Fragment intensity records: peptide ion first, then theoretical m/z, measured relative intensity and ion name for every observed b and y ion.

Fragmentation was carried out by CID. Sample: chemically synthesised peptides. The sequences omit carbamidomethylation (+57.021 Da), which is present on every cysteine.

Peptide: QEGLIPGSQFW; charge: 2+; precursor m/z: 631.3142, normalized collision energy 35
205.097(44.47) "y_1"
258.108(6.94) "b_2"
315.130(21.06) "b_3"
352.166(0.96) "y_2"
428.214(2.48) "b_4"
480.224(17.22) "y_3"
541.298(3.16) "b_5"
567.256(3.55) "y_4"
624.278(0.29) "y_5"
638.351(1.14) "b_6"
695.372(1.14) "b_7"
782.404(40.14) "b_8"
834.414(1.24) "y_7"
910.463(1.24) "b_9"
947.499(1.39) "y_8"
1004.520(3.97) "y_9"
1057.531(100.00) "b_10"
1133.563(0.70) "y_10"

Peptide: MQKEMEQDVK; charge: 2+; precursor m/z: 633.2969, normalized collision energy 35
246.181(16.11) "y_2"
260.106(22.47) "b_2"
361.208(10.13) "y_3"
375.179(0.86) "y_6^2"
388.201(5.69) "b_3"
389.167(6.01) "b_6^2"
439.700(2.67) "y_7^2"
453.196(2.82) "b_7^2"
489.267(13.38) "y_4"
503.747(40.19) "y_8^2"
510.710(12.30) "b_8^2"
517.244(23.28) "b_4"
560.244(19.31) "b_9^2"
618.309(35.67) "y_5"
648.284(7.82) "b_5"
749.350(39.70) "y_6"
777.327(36.16) "b_6"
878.392(67.43) "y_7"
905.386(18.09) "b_7"
1006.487(100.00) "y_8"
1020.412(50.54) "b_8"
1119.481(29.37) "b_9"
1134.546(3.79) "y_9"

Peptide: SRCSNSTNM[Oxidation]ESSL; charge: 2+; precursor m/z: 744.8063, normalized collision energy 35
219.134(3.76) "y_2"
244.140(12.76) "b_2"
306.166(7.36) "y_3"
397.167(2.95) "b_7^2"
404.171(5.70) "b_3"
435.209(9.44) "y_4"
454.188(1.80) "b_8^2"
491.203(12.92) "b_4"
527.706(4.99) "b_9^2"
582.244(24.26) "y_5"
592.227(38.06) "b_10^2"
605.246(60.69) "b_5"
635.743(74.80) "b_11^2"
679.259(100.00) "b_12^2"
692.278(73.78) "b_6"
696.287(34.94) "y_6"
701.290(17.97) "y_12^2"
793.326(43.77) "b_7"
797.335(18.93) "y_7"
884.367(26.90) "y_8"
907.369(36.77) "b_8"
998.410(10.09) "y_9"
1054.404(38.84) "b_9"
1085.442(6.88) "y_10"
1183.447(46.00) "b_10"
1245.472(21.25) "y_11"
1270.479(19.01) "b_11"
1357.511(0.67) "b_12"

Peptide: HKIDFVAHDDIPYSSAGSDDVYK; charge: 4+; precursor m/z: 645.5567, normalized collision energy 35
190.126(0.09) "b_3^2"
214.452(0.14) "b_5^3"
247.475(0.11) "b_6^3"
262.639(0.08) "y_4^2"
266.161(0.40) "b_2"
271.154(0.08) "b_7^3"
310.176(2.22) "y_2"
320.153(0.24) "y_5^2"
355.182(0.40) "b_9^3"
379.245(0.25) "b_3"
392.180(0.49) "y_7^2"
393.524(0.47) "b_10^3"
409.245(1.62) "y_3"
427.698(5.94) "y_8^2"
431.219(1.15) "b_11^3"
463.570(9.53) "b_12^3"
471.214(10.53) "y_9^2"
474.756(0.40) "b_8^2"
494.272(0.84) "b_4"
514.730(7.62) "y_10^2"
517.925(6.10) "b_13^3"
524.271(3.16) "y_4"
532.270(2.62) "b_9^2"
546.935(15.80) "b_14^3"
575.946(7.70) "b_15^3"
589.783(5.57) "b_10^2"
590.260(5.57) "y_16^3"
596.262(3.23) "y_11^2"
599.625(26.59) "b_16^3"
618.632(42.55) "b_17^3"
639.298(7.17) "y_5"
641.341(0.20) "b_5"
646.325(1.98) "b_11^2"
647.643(0.40) "b_18^3"
685.985(1.95) "b_19^3"
694.852(2.85) "b_12^2"
695.985(1.33) "y_19^3"
701.330(0.67) "y_13^2"
726.330(15.81) "y_6"
740.409(1.46) "b_6"
757.350(12.01) "b_21^3"
772.022(1.20) "y_21^3"
776.383(26.83) "b_13^2"
783.352(100.00) "y_7"
811.446(12.85) "b_7"
811.705(18.88) "b_22^3"
814.720(1.39) "y_22^3"
816.357(0.51) "y_15^2"
819.899(20.86) "b_14^2"
854.389(41.72) "y_8"
863.415(15.15) "b_15^2"
884.887(0.54) "y_16^2"
898.934(2.51) "b_16^2"
920.405(0.37) "y_17^2"
941.421(3.96) "y_9"
1028.453(2.83) "y_10"
1028.474(2.83) "b_19^2"
1043.474(0.31) "y_19^2"
1063.532(0.08) "b_9"
1085.987(0.51) "b_20^2"
1157.529(0.09) "y_21^2"
1178.559(0.17) "b_10"
1191.516(0.24) "y_11"
1217.053(0.13) "b_22^2"
1221.577(0.10) "y_22^2"
1291.643(0.41) "b_11"

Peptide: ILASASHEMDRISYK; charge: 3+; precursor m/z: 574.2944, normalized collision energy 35
199.108(5.75) "y_3^2"
227.175(4.65) "b_2"
298.213(0.95) "b_3"
310.176(0.13) "y_2"
385.245(0.37) "b_4"
391.214(0.64) "y_6^2"
397.208(0.48) "y_3"
405.211(0.28) "b_8^2"
456.282(0.47) "b_5"
456.734(1.10) "y_7^2"
510.292(1.10) "y_4"
521.255(1.16) "y_8^2"
528.245(0.68) "b_10^2"
589.785(0.72) "y_9^2"
606.296(0.27) "b_11^2"
633.301(2.63) "y_10^2"
666.393(1.52) "y_5"
668.819(3.28) "y_11^2"
680.373(0.33) "b_7"
706.354(0.72) "b_13^2"
712.335(12.51) "y_12^2"
747.854(100.00) "y_13^2"
781.420(0.65) "y_6"
787.885(0.86) "b_14^2"
804.396(13.77) "y_14^2"
809.415(0.69) "b_8"
912.461(0.17) "y_7"
940.456(0.06) "b_9"
1041.503(0.07) "y_8"
1055.483(0.17) "b_10"
1178.562(0.05) "y_9"
1211.584(0.03) "b_11"

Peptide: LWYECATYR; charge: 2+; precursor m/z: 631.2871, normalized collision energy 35
300.171(33.06) "b_2"
338.182(3.86) "y_2"
400.174(0.08) "y_6^2"
439.230(6.27) "y_3"
463.234(6.51) "b_3"
481.705(4.63) "y_7^2"
510.267(5.06) "y_4"
574.745(8.59) "y_8^2"
592.277(6.07) "b_4"
670.298(14.03) "y_5"
752.307(2.40) "b_5"
799.340(20.14) "y_6"
823.344(2.96) "b_6"
924.392(3.37) "b_7"
962.404(100.00) "y_7"
1087.455(1.28) "b_8"
1148.483(0.55) "y_8"

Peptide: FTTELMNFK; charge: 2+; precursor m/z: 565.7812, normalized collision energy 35
249.123(21.95) "b_2"
294.181(4.37) "y_2"
350.171(0.50) "b_3"
391.199(1.77) "y_6^2"
408.224(18.77) "y_3"
441.723(12.93) "y_7^2"
479.214(8.26) "b_4"
492.247(2.34) "y_8^2"
539.265(43.12) "y_4"
592.298(8.14) "b_5"
652.349(25.17) "y_5"
723.338(8.87) "b_6"
781.391(18.30) "y_6"
837.381(2.72) "b_7"
882.439(100.00) "y_7"
983.487(5.91) "y_8"
984.450(4.17) "b_8"

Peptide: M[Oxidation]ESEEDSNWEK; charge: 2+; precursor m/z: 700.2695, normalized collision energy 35
276.155(10.16) "y_2"
277.085(37.77) "b_2"
332.158(1.17) "y_5^2"
364.117(13.15) "b_3"
454.193(1.29) "y_7^2"
462.235(20.43) "y_3"
493.160(12.37) "b_4"
562.231(4.34) "y_9^2"
576.278(19.70) "y_4"
622.202(17.61) "b_5"
626.752(2.75) "y_10^2"
663.310(49.07) "y_5"
737.229(21.36) "b_6"
778.337(55.32) "y_6"
824.261(7.04) "b_7"
907.379(67.53) "y_7"
938.304(9.81) "b_8"
1036.422(53.86) "y_8"
1123.454(100.00) "y_9"
1124.384(58.59) "b_9"
1252.496(6.89) "y_10"
1253.426(20.03) "b_10"